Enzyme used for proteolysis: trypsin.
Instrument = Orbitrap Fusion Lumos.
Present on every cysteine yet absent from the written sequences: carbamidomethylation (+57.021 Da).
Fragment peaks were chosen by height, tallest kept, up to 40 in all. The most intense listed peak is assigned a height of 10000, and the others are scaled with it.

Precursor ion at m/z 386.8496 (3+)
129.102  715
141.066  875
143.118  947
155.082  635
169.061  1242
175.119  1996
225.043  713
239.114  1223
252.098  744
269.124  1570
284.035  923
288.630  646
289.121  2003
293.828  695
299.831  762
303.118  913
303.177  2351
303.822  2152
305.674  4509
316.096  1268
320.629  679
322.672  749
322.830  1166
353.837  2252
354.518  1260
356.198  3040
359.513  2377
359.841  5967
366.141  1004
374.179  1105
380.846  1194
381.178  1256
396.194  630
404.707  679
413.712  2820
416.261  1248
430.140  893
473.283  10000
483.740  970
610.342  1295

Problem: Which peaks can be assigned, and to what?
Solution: 169.061 b2-NH3, 175.119 y1, 239.114 int. TH, 269.124 b3-CH4SO, 303.177 y2, 305.674 y5 2+, 316.096 b3-NH3, 356.198 y6 2+, 380.846 parent-H2O 3+, 381.178 parent-H2O 3+ M+1, 404.707 y7-H2O 2+, 413.712 y7 2+, 416.261 y3, 430.140 b4-H2O, 473.283 y4, 610.342 y5

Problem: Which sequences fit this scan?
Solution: QGM[+15.9949]DTHGIQR [99%]

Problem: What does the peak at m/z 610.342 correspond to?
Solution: The ion y5 gives the peak at m/z 610.342; it corresponds to the last 5 residues (HGIQR), charge 1+.

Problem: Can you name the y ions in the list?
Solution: y1, y2, y3, y4, y5, y6 and y7.

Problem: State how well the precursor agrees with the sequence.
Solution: The error is +1.9 ppm, given a calculated m/z of 386.8489.

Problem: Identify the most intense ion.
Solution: The peak at m/z 473.283 belongs to y4, i.e. the last 4 residues (GIQR), charge 1+.